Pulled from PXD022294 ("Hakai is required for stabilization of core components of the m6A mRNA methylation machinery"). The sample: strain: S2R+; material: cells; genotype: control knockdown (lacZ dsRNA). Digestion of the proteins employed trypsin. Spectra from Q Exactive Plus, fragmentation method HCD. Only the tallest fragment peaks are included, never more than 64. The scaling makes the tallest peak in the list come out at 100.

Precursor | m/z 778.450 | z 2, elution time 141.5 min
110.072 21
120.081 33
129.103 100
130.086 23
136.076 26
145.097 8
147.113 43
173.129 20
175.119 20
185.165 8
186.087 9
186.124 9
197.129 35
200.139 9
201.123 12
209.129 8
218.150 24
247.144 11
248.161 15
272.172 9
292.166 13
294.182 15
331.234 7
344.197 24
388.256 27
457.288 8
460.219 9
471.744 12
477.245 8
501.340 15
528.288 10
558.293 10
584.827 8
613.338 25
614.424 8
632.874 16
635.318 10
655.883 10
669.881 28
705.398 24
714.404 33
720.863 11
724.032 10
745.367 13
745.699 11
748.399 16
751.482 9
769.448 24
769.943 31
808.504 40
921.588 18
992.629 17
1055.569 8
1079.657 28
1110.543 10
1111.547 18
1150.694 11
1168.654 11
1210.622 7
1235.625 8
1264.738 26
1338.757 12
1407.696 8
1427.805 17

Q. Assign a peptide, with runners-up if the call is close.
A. KYNASAIGHLLGLAK
Confidence: 99%
Also possible: none in contention

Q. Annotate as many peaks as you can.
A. 110.072 (H immonium), 129.103 (y_1-18), 130.086 (y_1-17), 136.076 (Y immonium), 147.113 (y_1), 186.087 (int NA), 200.139 (y_2-18), 201.123 (y_2-17), 218.150 (y_2), 292.166 (b_2), 331.234 (y_3), 388.256 (y_4), 460.219 (b_4-17), 471.744 (b_9^2), 477.245 (b_4), 501.340 (y_5), 528.288 (b_10^2), 584.827 (b_11^2), 613.338 (b_12^2), 614.424 (y_6), 632.874 (y_13^2), 635.318 (b_6), 669.881 (b_13^2), 705.398 (b_14^2), 714.404 (y_14^2), 748.399 (b_7), 751.482 (y_7), 769.448 (precursor-18^2), 769.943 (precursor-17^2), 808.504 (y_8), 921.588 (y_9), 992.629 (y_10), 1055.569 (b_10), 1079.657 (y_11), 1150.694 (y_12), 1168.654 (b_11), 1264.738 (y_13), 1338.757 (b_13), 1427.805 (y_14)

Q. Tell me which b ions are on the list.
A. b2, b4, b6, b7, b9, b10, b11, b12, b13 and b14.

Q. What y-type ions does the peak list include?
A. y1, y2, y3, y4, y5, y6, y7, y8, y9, y10, y11, y12, y13 and y14.